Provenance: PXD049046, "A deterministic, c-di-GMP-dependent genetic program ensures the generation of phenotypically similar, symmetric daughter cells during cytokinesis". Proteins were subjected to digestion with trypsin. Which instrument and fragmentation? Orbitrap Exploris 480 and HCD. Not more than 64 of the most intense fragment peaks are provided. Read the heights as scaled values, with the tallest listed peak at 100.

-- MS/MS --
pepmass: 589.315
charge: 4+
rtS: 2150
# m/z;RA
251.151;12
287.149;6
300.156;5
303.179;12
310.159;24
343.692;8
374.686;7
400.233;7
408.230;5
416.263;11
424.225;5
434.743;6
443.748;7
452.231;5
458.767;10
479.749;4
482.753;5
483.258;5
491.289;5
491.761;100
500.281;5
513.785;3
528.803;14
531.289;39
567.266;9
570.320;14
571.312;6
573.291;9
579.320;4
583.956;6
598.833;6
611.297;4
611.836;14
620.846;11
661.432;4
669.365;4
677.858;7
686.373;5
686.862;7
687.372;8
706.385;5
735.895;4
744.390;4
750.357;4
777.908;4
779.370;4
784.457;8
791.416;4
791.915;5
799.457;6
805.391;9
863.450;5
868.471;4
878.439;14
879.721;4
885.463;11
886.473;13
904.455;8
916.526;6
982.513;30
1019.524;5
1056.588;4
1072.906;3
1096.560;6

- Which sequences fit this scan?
  LHGQHLLSLGTTNPK(+226.08)DIQR, good, 90%

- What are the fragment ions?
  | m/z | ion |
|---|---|
| 251.151 | b(2) |
| 287.149 | b(5)(2+) |
| 303.179 | y(2) |
| 343.692 | b(6)(2+) |
| 400.233 | b(7)(2+) |
| 416.263 | y(3) |
| 434.743 | b(8)-H2O(2+) |
| 443.748 | b(8)(2+) |
| 452.231 | int(PK(+226.08)) |
| 482.753 | y(6)-H2O(2+) |
| 483.258 | y(6)-H2O(2+)+i |
| 491.289 | b(9)-H2O(2+) |
| 491.761 | y(6)(2+) |
| 528.803 | b(10)(2+) |
| 531.289 | y(4) |
| 570.320 | b(11)-H2O(2+) |
| 573.291 | b(5) |
| 579.320 | b(11)(2+) |
| 620.846 | b(12)-H2O(2+) |
| 677.858 | b(13)-H2O(2+) |
| 686.373 | b(6) |
| 686.862 | b(13)(2+) |
| 799.457 | b(7) |
| 868.471 | b(8)-H2O |
| 885.463 | y(5) |
| 982.513 | y(6) |
| 1056.588 | b(10) |
| 1096.560 | y(7) |

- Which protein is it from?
  histidine kinase (HNV28_16310, A0A7Y4MST9), residues 214 to 232.

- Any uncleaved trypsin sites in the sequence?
  It has none.

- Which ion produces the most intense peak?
  m/z: 491.761 | Ion: y(6)(2+) | Description: the last 6 residues (PKDIQR), charge 2+